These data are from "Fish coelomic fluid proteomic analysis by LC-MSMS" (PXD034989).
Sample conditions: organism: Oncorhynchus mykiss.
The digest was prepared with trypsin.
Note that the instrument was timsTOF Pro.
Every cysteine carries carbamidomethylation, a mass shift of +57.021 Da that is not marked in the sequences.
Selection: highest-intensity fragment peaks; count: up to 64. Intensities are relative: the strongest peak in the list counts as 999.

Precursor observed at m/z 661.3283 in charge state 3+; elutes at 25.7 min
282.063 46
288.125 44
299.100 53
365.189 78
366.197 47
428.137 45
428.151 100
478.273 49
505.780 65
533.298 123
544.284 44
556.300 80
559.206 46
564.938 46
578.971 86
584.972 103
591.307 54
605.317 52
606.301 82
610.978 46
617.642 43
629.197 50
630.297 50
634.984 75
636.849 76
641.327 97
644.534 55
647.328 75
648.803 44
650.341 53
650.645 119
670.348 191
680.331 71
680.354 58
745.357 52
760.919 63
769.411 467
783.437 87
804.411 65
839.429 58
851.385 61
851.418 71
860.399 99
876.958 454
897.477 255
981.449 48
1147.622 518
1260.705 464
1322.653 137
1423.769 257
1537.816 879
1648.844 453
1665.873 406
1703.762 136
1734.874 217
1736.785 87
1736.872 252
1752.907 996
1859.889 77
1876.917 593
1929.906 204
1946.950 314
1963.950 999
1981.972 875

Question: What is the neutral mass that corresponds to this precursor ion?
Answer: The m/z less the proton mass (1.00728), all multiplied by 3, is 1980.963 Da.

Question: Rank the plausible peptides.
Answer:
  DNSQNYIHINIHSAEVK, very high

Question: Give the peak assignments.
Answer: 299.10 b3-H2O; 428.14 b4-NH3; 505.78 y9++; 533.30 y5; 559.21 b5; 584.97 y15+++; 670.35 y6; 769.41 y13++; 783.44 y7; 860.40 b15-NH3++; 876.96 y15++; 897.48 y8; 1147.62 y10; 1260.71 y11; 1423.77 y12; 1537.82 y13; 1648.84 y14-NH3; 1665.87 y14; 1734.87 y15-H2O; 1736.79 b15; 1752.91 y15; 1981.97 precursor